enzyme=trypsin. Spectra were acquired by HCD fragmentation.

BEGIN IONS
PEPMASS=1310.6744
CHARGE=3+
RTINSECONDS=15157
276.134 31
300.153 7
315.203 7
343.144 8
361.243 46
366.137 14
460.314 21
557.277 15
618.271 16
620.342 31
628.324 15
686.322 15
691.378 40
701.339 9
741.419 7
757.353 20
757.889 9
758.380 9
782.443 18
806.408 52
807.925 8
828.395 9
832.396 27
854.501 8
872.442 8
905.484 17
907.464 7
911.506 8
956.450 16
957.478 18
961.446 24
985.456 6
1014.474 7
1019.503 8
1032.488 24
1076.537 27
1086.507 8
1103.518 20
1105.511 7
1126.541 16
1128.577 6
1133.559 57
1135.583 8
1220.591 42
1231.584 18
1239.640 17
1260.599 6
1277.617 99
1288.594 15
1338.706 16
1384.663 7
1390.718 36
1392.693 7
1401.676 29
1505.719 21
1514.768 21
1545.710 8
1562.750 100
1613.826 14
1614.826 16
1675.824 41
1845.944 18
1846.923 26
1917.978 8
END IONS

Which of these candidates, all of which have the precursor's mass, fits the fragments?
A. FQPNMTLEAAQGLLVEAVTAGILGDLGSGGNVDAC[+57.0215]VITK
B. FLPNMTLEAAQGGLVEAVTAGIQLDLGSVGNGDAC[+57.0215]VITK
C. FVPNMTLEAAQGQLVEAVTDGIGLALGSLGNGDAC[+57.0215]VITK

A: FQPNMTLEAAQGLLVEAVTAGILGDLGSGGNVDAC[+57.0215]VITK. The number of matched b and y ions is 27 for A, 11 for B and 5 for C.

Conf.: very high
Ion assignments: 276.134 [b2], 300.153 [VEA internal], 343.144 [PNM internal], 361.243 [y3], 460.314 [y4], 557.277 [PNMTL internal], 618.271 [b5], 620.342 [y5], 686.322 [PNMTLE internal], 691.378 [y6], 806.408 [y7], 832.396 [b7], 905.484 [y8], 961.446 [b8], 1014.474 [b9-H2O], 1019.503 [y9], 1032.488 [b9], 1076.537 [y10], 1086.507 [b10-NH3], 1103.518 [b10], 1133.559 [y11], 1220.591 [y12], 1231.584 [b11], 1260.599 [y13-NH3], 1277.617 [y13], 1288.594 [b12], 1384.663 [b13-NH3], 1390.718 [y14], 1401.676 [b13], 1505.719 [y15], 1514.768 [b14], 1545.710 [y16-NH3], 1562.750 [y16], 1613.826 [b15], 1614.826 [b15 isotope], 1675.824 [y17], 1845.944 [y19]